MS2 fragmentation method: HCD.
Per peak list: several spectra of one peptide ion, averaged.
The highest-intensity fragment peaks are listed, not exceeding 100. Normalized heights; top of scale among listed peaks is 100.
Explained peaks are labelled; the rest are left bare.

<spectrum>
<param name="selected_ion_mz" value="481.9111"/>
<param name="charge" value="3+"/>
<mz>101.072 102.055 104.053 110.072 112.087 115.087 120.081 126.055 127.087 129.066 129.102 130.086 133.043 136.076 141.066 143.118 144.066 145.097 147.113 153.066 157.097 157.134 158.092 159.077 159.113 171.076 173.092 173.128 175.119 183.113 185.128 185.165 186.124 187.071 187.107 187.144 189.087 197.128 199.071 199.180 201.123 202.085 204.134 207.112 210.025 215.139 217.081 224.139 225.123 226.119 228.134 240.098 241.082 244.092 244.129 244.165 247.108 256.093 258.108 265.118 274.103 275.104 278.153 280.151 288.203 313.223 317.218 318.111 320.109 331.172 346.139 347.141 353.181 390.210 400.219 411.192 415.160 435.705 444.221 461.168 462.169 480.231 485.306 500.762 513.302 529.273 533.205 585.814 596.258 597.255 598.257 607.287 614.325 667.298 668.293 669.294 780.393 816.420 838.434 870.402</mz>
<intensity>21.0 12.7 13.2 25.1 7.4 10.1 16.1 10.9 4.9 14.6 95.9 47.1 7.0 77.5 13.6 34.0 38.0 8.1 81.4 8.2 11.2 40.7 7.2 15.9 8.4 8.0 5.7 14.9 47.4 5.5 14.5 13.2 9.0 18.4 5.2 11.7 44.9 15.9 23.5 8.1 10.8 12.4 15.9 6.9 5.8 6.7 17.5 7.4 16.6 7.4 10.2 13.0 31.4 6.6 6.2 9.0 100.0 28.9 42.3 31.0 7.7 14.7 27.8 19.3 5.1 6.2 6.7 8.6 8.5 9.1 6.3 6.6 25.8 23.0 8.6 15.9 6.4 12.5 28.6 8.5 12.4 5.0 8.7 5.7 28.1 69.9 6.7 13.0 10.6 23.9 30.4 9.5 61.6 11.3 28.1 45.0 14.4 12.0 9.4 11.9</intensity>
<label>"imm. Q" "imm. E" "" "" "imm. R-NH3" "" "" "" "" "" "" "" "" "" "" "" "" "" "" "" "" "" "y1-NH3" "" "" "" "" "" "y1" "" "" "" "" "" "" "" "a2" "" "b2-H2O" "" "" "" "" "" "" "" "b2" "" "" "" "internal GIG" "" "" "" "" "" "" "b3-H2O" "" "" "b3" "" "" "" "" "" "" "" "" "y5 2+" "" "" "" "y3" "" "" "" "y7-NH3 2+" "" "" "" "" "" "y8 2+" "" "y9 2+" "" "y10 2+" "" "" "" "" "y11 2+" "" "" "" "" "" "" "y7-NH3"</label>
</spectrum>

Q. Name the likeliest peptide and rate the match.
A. DTGIGIPERDQSR
Confidence: almost certain, 99%